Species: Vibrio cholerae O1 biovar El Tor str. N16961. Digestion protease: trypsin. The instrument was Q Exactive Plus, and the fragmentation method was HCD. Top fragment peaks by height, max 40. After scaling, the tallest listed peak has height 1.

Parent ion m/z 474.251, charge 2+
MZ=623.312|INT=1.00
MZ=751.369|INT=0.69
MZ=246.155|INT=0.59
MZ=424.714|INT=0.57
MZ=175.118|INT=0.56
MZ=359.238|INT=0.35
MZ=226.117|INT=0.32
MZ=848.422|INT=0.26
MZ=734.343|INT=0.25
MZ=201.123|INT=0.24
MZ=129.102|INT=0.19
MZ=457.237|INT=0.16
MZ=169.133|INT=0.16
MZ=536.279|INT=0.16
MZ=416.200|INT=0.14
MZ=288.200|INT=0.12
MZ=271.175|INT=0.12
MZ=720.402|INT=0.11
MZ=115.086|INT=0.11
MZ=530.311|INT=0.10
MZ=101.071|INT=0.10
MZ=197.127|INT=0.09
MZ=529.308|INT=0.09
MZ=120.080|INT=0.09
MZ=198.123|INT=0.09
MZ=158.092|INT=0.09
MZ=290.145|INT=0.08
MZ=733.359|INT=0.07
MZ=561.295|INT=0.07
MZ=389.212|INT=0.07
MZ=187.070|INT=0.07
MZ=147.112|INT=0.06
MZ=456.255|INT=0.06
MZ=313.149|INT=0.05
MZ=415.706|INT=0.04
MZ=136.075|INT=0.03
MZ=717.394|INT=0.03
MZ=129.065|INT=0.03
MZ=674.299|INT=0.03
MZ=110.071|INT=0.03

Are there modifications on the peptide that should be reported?
No.

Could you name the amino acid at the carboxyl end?
It is arginine (R).

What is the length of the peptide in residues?
It has 8 residues.

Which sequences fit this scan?
VPQSFVDR (almost certain, 99%)

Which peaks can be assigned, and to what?
- y1, 175.118
- y2, 290.145
- y3, 389.212
- y4, 536.279
- y5, 623.312
- y6, 751.369
- y7, 848.422
- y7++, 424.714
- b2, 197.127
- y1-NH3, 158.092
- y6-H2O, 733.359
- y6-NH3, 734.343
- y7-H2O++, 415.706
- y7-NH3++, 416.200
- a2, 169.133
- internal-PQ-CO, 198.123
- internal-PQ, 226.117
- internal-PQS, 313.149
- imm(Q), 101.071
- imm(F), 120.080

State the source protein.
L-lysine 2,3-aminomutase (VC_2661, Q9KNS0), residues 55 to 62.

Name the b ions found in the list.
b2.